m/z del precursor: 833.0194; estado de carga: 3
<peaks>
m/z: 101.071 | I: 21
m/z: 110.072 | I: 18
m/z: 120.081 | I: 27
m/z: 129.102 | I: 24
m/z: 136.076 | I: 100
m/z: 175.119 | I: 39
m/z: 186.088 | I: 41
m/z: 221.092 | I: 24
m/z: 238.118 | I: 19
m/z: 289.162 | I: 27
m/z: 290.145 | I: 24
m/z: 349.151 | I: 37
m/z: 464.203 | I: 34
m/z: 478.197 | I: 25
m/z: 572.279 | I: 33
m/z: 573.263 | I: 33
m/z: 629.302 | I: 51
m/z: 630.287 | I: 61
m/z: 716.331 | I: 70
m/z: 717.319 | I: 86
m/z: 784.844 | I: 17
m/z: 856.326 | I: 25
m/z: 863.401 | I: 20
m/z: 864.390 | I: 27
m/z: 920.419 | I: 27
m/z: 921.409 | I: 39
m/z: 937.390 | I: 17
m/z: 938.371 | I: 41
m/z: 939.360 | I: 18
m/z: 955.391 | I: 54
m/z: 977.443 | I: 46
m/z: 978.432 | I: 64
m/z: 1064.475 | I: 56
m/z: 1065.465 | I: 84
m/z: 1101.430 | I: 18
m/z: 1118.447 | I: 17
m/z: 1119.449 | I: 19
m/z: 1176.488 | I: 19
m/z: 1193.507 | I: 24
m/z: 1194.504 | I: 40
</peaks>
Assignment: QDHPSSM(ox)GVYGQESGGFSGPGENR with an M+1 precursor
Confidence in the match: about even
Competing matches: QDHPSSM(ox)GVYGQESGGFSGPGEN(deam)R (less likely)
Labelled peaks for the leading candidate: 101.07 = a1, 110.07 = Imm-H, 120.08 = Imm-F, 136.08 = Imm-Y, 175.12 = y1, 186.09 = int. GQ, 221.09 = int. YG, 238.12 = y4^2+, 289.16 = y2, 349.15 = int. YGQ, 572.28 = y5, 629.30 = y6, 716.33 = y7, 856.33 = b8, 863.40 = y8, 920.42 = y9, 937.39 = b9-H2O, 938.37 = b9-NH3, 955.39 = b9, 977.44 = y10, 1064.48 = y11, 1101.43 = b10-NH3, 1118.45 = b10, 1119.45 = b10 isotope, 1176.49 = y12-NH3, 1193.51 = y12, 1194.50 = y12 isotope

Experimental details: Sample source (organism): Mus musculus. Protein digestion was performed with trypsin. The data come from Q Exactive HF.